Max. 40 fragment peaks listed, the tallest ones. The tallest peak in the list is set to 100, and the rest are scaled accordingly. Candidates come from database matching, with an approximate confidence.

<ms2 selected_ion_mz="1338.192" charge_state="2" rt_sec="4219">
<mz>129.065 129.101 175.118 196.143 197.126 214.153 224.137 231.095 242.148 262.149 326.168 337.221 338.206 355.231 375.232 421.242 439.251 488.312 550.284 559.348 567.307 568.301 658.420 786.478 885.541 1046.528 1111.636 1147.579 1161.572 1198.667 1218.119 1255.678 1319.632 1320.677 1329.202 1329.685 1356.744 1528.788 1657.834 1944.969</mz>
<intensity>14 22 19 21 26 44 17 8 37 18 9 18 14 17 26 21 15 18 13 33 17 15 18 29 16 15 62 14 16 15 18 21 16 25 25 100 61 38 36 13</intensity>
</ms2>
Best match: QIITEFGTKEGDTGSPEVQVALLSR (confidence 99%)
PTMs: none; Matched intensity: 77%; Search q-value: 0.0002; Protein match: Small ribosomal subunit protein uS15 (rpsO, O86655); Protein positions: 10-34; Precursor neutral mass: 2674.369 Da; Order taken from the database: Q1-I2, T4-K9, G11-D12, P16-E17
Fragment matches:
1329.685 parent-NH3^2
1111.636 y10
1356.744 y13
214.153 a2
1528.788 y15
242.148 b2
1657.834 y16
559.348 y5
786.478 y7
375.232 y3
1255.678 y12
175.118 y1
488.312 y4
262.149 y2
658.420 y6
337.221 b3-H2O
355.231 b3
567.307 b5-H2O
224.137 b2-H2O
1319.632 b12
885.541 y8
568.301 b5-NH3
439.251 b4-NH3
1198.667 y11
1147.579 b10
338.206 b3-NH3
326.168 internal PEV
231.095 internal TE

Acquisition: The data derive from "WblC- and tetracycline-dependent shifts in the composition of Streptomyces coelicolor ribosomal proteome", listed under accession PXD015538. The sample was prepared from Streptomyces coelicolor A3(2). Conditions of this sample: strain: A3(2); material: 70S ribosome fraction; genotype: wild type; treatment: untreated. The enzyme used for digestion was trypsin. Note that the data were acquired on Q Exactive with HCD fragmentation.